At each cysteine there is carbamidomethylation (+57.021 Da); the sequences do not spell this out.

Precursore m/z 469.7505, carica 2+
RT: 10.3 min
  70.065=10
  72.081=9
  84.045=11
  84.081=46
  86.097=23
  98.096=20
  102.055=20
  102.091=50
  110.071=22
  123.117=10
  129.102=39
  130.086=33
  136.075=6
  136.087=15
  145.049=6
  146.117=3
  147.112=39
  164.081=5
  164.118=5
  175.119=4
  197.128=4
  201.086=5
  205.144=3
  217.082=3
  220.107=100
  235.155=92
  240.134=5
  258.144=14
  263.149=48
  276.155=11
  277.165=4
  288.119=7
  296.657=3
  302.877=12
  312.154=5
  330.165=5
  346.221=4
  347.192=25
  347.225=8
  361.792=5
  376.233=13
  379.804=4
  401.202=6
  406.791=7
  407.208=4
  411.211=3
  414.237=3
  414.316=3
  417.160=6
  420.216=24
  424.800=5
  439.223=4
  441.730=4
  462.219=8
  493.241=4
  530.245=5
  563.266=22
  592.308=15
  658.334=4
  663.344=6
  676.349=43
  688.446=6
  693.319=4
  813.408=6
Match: [Delta:H(2)C(2)]-VHLTDAEK
Confidence in the match: very likely, 90%
Modified residues: an acetaldehyde adduct on the N-terminus | Theoretical neutral mass: 937.4869 Da | Precursor error: -0.5 ppm | Matched intensity: 64% | Measured neutral mass: 937.486 Da
Fragment matches: [(72.08, "imm V"), (84.05, "imm E-18"), (84.08, "imm K-17"), (86.10, "imm L/I"), (98.10, "a1"), (102.06, "imm E"), (110.07, "imm H"), (129.10, "y1-18"), (130.09, "y1-17"), (147.11, "y1"), (201.09, "internal-AE"), (217.08, "internal-TD"), (235.16, "a2"), (258.14, "y2-18"), (263.15, "b2"), (276.16, "y2"), (288.12, "internal-TDA"), (296.66, "b5(2+)"), (330.17, "y3-17"), (347.19, "y3"), (376.23, "b3"), (401.20, "internal-LTDA"), (407.21, "y7(2+)"), (417.16, "internal-TDAE"), (462.22, "y4"), (563.27, "y5"), (592.31, "b5"), (658.33, "y6-18"), (663.34, "b6"), (676.35, "y6"), (813.41, "y7")]

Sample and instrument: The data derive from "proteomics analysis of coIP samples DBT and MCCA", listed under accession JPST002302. In terms of species, the sample is from Mus musculus. The sample: genotype: wild type; treatment: anti-MCCA antibody pull-down. For digestion, trypsin was used. MS/MS on Q Exactive, fragmentation by HCD.